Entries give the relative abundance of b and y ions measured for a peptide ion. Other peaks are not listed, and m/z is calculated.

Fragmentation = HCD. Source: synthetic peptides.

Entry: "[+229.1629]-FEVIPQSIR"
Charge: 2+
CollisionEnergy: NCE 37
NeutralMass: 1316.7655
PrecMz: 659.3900
peak_list:
  718.434: 1.000  # b4
  605.350: 0.820  # b3
  506.281: 0.530  # b2
  175.119: 0.490  # y1
  600.346: 0.390  # y5
  941.541: 0.260  # y8
  812.499: 0.250  # y7
  377.239: 0.190  # b1
  713.430: 0.160  # y6
  943.545: 0.090  # b6
  288.203: 0.060  # y2
  1030.577: 0.060  # b7
  375.235: 0.050  # y3
  503.294: 0.020  # y4
  815.486: 0.010  # b5

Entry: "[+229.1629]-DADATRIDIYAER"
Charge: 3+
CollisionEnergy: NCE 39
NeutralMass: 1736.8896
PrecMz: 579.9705
peak_list:
  544.283: 1.000  # b8++
  531.261: 0.890  # b3
  175.119: 0.840  # y1
  604.325: 0.830  # y10++
  651.346: 0.560  # y5
  697.357: 0.320  # y12++
  766.373: 0.300  # y6
  538.262: 0.280  # y4
  602.298: 0.280  # b4
  682.356: 0.270  # b10++
  600.825: 0.250  # b9++
  782.396: 0.210  # b12++
  430.227: 0.190  # b6++
  717.875: 0.180  # b11++
  345.197: 0.170  # b1
  879.457: 0.160  # y7
  416.234: 0.140  # b2
  375.199: 0.100  # y3
  703.346: 0.080  # b5
  304.162: 0.040  # y2
  568.807: 0.040  # y9++
  518.283: 0.030  # y8++
  661.839: 0.030  # y11++
  486.769: 0.020  # b7++

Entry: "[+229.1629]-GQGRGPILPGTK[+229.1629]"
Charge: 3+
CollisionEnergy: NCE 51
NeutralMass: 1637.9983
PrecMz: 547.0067
peak_list:
  631.398: 1.000  # y4
  534.345: 0.736  # y3
  376.276: 0.472  # y1
  415.250: 0.415  # b2
  472.272: 0.415  # b3
  287.192: 0.226  # b1
  314.690: 0.189  # b4++
  477.323: 0.189  # y2
  895.531: 0.132  # b7
  391.727: 0.113  # b6++
  448.269: 0.113  # b7++
  628.373: 0.113  # b4
  744.482: 0.094  # y5
  782.447: 0.094  # b6
  343.201: 0.038  # b5++
  504.811: 0.038  # b8++
  685.394: 0.038  # b5
  1008.615: 0.038  # b8

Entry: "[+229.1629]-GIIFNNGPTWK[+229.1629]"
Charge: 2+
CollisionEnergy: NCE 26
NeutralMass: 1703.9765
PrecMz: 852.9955
peak_list:
  513.360: 1.000  # b3
  376.276: 0.930  # y1
  1192.631: 0.930  # y8
  400.276: 0.800  # b2
  817.477: 0.780  # y5
  888.514: 0.570  # b6
  660.428: 0.560  # b4
  1045.563: 0.560  # y7
  1305.715: 0.560  # y9
  931.520: 0.510  # y6
  774.471: 0.460  # b5
  760.456: 0.410  # y4
  562.355: 0.380  # y2
  945.536: 0.370  # b7
  1329.715: 0.270  # b10
  1143.636: 0.240  # b9
  287.192: 0.200  # b1
  663.403: 0.050  # y3

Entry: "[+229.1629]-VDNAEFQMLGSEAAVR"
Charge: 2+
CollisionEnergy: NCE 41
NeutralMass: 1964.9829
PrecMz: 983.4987
peak_list:
  444.266: 1.000  # b2
  758.388: 0.920  # b5
  175.119: 0.870  # y1
  416.262: 0.620  # y4
  558.308: 0.460  # b3
  329.239: 0.380  # b1
  1033.515: 0.380  # b7
  629.346: 0.360  # b4
  905.457: 0.280  # b6
  689.358: 0.200  # y7
  1208.609: 0.170  # y11
  802.442: 0.150  # y8
  1164.556: 0.150  # b8
  933.482: 0.140  # y9
  274.187: 0.110  # y2
  345.224: 0.090  # y3
  1061.541: 0.090  # y10
  1522.732: 0.090  # y14
  545.304: 0.070  # y5
  632.336: 0.070  # y6
  1337.652: 0.050  # y12
  1408.689: 0.050  # y13
  1277.640: 0.040  # b9
  1621.773: 0.020  # b13
  1637.759: 0.020  # y15

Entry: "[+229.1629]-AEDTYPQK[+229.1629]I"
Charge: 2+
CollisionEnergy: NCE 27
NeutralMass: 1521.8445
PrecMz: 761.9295
peak_list:
  545.277: 1.000  # b3
  714.471: 0.900  # y4
  696.382: 0.690  # b8++
  809.388: 0.590  # b5
  978.582: 0.560  # y6
  430.250: 0.240  # b2
  646.325: 0.190  # b4
  301.207: 0.170  # b1
  489.360: 0.120  # y2
  877.534: 0.100  # y5
  1093.609: 0.100  # y7
  1222.652: 0.100  # y8
  1034.499: 0.050  # b7
  617.418: 0.030  # y3

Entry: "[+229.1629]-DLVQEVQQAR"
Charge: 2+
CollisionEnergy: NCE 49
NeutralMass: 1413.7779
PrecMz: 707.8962
peak_list:
  345.197: 1.000  # b1
  458.281: 0.590  # b2
  557.350: 0.410  # b3
  175.119: 0.370  # y1
  685.408: 0.240  # b4
  814.451: 0.140  # b5
  246.156: 0.080  # y2
  601.342: 0.080  # y5
  374.215: 0.040  # y3
  502.273: 0.030  # y4
  1070.595: 0.030  # y9
  858.443: 0.020  # y7
  730.384: 0.010  # y6
  913.519: 0.010  # b6
  957.511: 0.010  # y8

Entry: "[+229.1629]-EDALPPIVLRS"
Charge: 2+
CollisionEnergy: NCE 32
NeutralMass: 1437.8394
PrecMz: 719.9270
peak_list:
  658.361: 1.000  # b4
  781.493: 0.830  # y7
  965.614: 0.630  # y9
  474.240: 0.520  # b2
  667.406: 0.440  # b10++
  545.277: 0.370  # b3
  1080.641: 0.240  # y10
  359.213: 0.150  # b1
  894.577: 0.140  # y8
  1064.619: 0.130  # b8
  684.440: 0.060  # y6
  755.414: 0.060  # b5
  1177.703: 0.050  # b9
  262.151: 0.040  # y2
  474.303: 0.030  # y4
  375.235: 0.020  # y3

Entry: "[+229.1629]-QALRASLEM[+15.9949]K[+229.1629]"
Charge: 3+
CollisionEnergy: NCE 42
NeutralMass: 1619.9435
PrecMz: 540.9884
peak_list:
  429.266: 1.000  # b2
  376.276: 0.768  # y1
  358.229: 0.625  # b1
  542.350: 0.607  # b3
  1245.682: 0.500  # b9
  349.729: 0.428  # b4++
  549.827: 0.411  # b8++
  428.764: 0.179  # b6++
  485.306: 0.143  # b7++
  523.311: 0.125  # y2
  1098.647: 0.107  # b8
  385.248: 0.071  # b5++
  623.345: 0.071  # b9++
  856.520: 0.071  # b6
  969.604: 0.071  # b7
  652.354: 0.054  # y3

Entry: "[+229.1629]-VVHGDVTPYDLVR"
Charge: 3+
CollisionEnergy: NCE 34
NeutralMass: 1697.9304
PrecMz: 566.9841
peak_list:
  369.211: 1.000  # b5++
  762.414: 0.490  # y6
  428.307: 0.190  # b2
  418.745: 0.180  # b6++
  381.711: 0.150  # y6++
  283.187: 0.140  # b3++
  863.462: 0.110  # y7
  387.271: 0.090  # y3
  665.362: 0.080  # y5
  737.414: 0.080  # b5
  311.697: 0.070  # b4++
  469.269: 0.060  # b7++
  502.298: 0.060  # y4
  565.366: 0.060  # b3
  175.119: 0.050  # y1
  329.239: 0.040  # b1
  432.235: 0.030  # y7++
  836.483: 0.030  # b6
  962.531: 0.030  # y8
  1134.579: 0.030  # y10
  656.840: 0.020  # b10++
  937.530: 0.020  # b7
  1077.557: 0.020  # y9
  622.387: 0.010  # b4

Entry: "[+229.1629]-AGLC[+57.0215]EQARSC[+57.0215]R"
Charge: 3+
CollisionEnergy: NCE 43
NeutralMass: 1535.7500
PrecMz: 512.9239
peak_list:
  471.313: 1.000  # b3
  358.229: 0.830  # b2
  175.119: 0.430  # y1
  422.182: 0.370  # y3
  631.344: 0.330  # b4
  389.193: 0.300  # y6++
  618.782: 0.180  # y10++
  301.207: 0.160  # b1
  335.150: 0.110  # y2
  558.295: 0.070  # b8++
  590.271: 0.070  # y9++
  325.164: 0.050  # y5++
  453.714: 0.050  # y7++
  533.729: 0.050  # y8++
  888.445: 0.040  # b6
  289.645: 0.020  # y4++
  649.320: 0.020  # y5
  959.482: 0.020  # b7
  601.811: 0.010  # b9++
  1066.452: 0.010  # y8

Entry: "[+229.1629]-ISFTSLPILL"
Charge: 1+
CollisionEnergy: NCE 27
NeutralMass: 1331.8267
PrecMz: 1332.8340
peak_list:
  878.518: 1.000  # b6
  765.434: 0.390  # b5
  1201.739: 0.260  # b9
  1088.655: 0.230  # b8
  678.402: 0.110  # b4
  577.355: 0.070  # b3
  343.254: 0.060  # b1
  455.323: 0.060  # y4
  975.571: 0.060  # b7
  430.286: 0.030  # b2
  568.407: 0.020  # y5

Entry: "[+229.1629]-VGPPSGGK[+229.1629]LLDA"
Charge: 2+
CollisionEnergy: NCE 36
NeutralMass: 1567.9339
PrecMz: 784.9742
peak_list:
  329.239: 1.000  # b1
  386.260: 0.743  # b2
  740.450: 0.628  # b11++
  569.853: 0.286  # b8++
  626.395: 0.257  # b9++
  1240.710: 0.257  # y11
  1086.636: 0.200  # y9
  592.348: 0.171  # y10++
  682.937: 0.171  # b10++
  1183.688: 0.171  # y10
  483.313: 0.086  # b3
  902.551: 0.086  # y7
  543.821: 0.057  # y9++
  667.398: 0.057  # b5
  724.419: 0.057  # b6
  788.508: 0.057  # y5
  845.529: 0.057  # y6
  989.583: 0.057  # y8
  781.441: 0.029  # b7

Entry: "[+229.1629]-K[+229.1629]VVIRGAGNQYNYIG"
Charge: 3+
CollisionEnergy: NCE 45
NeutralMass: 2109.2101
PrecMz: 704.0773
peak_list:
  677.440: 1.000  # b9++
  741.469: 0.730  # b10++
  393.286: 0.360  # b3++
  880.023: 0.280  # b12++
  587.428: 0.270  # b1
  189.123: 0.220  # y2
  343.752: 0.220  # b2++
  294.218: 0.160  # b1++
  449.828: 0.160  # b4++
  527.879: 0.140  # b5++
  620.419: 0.140  # b8++
  785.565: 0.140  # b3
  823.001: 0.130  # b11++
  898.649: 0.100  # b4
  556.389: 0.050  # b6++